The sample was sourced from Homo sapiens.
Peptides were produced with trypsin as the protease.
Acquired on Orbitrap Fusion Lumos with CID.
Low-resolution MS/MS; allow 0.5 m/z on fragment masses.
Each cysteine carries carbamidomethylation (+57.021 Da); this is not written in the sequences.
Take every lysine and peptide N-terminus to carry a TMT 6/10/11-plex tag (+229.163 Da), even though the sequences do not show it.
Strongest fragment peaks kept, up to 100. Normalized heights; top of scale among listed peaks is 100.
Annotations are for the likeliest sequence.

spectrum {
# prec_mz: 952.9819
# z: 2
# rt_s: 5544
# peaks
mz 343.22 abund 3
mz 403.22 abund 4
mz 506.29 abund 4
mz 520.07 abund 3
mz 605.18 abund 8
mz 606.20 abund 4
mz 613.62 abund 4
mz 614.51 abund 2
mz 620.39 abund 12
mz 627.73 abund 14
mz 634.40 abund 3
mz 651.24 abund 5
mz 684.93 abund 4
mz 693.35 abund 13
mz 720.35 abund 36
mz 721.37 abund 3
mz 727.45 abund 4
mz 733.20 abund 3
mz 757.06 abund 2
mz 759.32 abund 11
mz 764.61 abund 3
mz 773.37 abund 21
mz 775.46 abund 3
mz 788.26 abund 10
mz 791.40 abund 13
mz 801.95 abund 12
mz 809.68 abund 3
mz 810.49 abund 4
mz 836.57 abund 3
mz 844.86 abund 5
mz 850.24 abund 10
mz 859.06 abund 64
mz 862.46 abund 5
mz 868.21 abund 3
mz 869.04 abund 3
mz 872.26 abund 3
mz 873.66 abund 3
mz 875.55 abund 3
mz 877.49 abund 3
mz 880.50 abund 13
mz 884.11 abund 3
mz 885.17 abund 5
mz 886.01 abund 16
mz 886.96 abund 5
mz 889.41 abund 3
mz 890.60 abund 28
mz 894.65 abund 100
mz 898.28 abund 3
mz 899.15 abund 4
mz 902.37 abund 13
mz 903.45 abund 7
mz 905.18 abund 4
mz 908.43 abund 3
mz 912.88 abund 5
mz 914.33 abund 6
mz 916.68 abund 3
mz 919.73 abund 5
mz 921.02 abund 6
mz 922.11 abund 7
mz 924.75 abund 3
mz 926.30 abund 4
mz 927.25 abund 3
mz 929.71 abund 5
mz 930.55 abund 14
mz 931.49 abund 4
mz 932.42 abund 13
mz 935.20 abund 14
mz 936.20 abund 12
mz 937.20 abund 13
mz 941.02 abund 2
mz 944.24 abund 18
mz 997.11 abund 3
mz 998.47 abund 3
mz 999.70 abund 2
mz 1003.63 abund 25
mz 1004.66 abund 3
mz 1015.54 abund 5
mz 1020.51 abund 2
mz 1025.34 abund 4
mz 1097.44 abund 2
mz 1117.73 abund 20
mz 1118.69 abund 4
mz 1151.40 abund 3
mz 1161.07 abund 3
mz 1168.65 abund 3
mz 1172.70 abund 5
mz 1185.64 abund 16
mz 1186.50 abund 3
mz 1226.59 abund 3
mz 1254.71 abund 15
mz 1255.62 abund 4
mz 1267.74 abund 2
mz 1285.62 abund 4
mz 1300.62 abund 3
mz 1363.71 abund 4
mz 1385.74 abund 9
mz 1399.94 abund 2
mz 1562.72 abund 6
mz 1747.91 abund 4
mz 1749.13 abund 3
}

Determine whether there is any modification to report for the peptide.
No.

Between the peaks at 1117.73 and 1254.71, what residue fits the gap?
Peak-to-peak difference 136.98; matches histidine (H), residue mass 137.06.

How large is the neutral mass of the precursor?
From (m/z − 1.00728) × 2 we get 1903.949 Da.

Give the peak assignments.
894.65 = b14 2+; 859.06 = b13 2+; 720.35 = b4; 890.60 = b6; 1003.63 = b7; 1117.73 = b8; 944.24 = precursor-H2O 2+; 1185.64 = y11; 1254.71 = b9; 902.37 = y8; 791.40 = b5; 693.35 = b10 2+; 801.95 = b12 2+; 788.26 = y7; 1385.74 = b10; 903.45 = y8 iso1; 1562.72 = y14; 862.46 = a6; 1015.54 = y9; 651.24 = y6; 1118.69 = b8 iso1; 506.29 = b2; 1255.62 = b9 iso1; 1300.62 = y12; 721.37 = b4 iso1; 1004.66 = b7 iso1; 998.47 = y9-NH3; 1186.50 = y11 iso1; 1097.44 = y10-NH3

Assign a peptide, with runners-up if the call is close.
#1 IYVDAVINHMCGNAV | 0.99

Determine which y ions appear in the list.
y6, y7, y8, y9, y11, y12 and y14.

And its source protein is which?
Pancreatic alpha-amylase (AMY2A, P04746), residues 108 to 122; number of other genes with the same peptide: 1.